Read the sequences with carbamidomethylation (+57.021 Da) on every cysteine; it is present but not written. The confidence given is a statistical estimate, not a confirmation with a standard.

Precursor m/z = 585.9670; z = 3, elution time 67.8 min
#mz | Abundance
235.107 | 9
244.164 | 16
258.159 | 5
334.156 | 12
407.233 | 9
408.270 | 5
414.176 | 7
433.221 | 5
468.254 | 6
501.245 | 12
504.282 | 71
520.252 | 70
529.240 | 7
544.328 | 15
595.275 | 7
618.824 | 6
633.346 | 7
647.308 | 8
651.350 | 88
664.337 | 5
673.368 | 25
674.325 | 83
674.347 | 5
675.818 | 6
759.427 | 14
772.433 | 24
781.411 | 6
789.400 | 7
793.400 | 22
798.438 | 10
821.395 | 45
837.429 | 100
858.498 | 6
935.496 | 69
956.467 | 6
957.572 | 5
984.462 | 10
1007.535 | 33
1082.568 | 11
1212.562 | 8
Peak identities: 544.328 (y4), 673.368 (y5), 772.433 (y6), 935.496 (y7), 468.254 (y7²⁺), 1082.568 (y8), 618.824 (y10²⁺), 258.159 (b2), 520.252 (b4), 674.325 (b6), 821.395 (b7), 984.462 (b8), 1212.562 (b10), 793.400 (a7), 956.467 (a8), 414.176 (EHF internal), 529.240 (YVEH internal)
Peptide: RTFDPGFYVEHFIK, 99%
PTMs: none | Chemical formula: C85H118N20O21 | Precursor mass error: +0.6 ppm | Share of listed intensity explained: 49% | Bond coverage: 7 of 13 | Measured neutral mass: 1754.879 Da | Order not shown by the fragments: R1-T2, F3-D4, P5-G6, H11-K14
Looks chimeric with: YAVWFPYPK/2 at m/z 585.80, with 235.107 (b2), 244.164 (y2), 504.282 (y4), 651.350 (y5), 837.429 (y6), 1007.535 (y8)

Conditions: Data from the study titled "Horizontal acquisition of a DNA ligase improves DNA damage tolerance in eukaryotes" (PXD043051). Sample: Adineta vaga. Sample details: material: whole animal soluble protein extract. Digestion: trypsin. Note that the instrument was timsTOF Pro.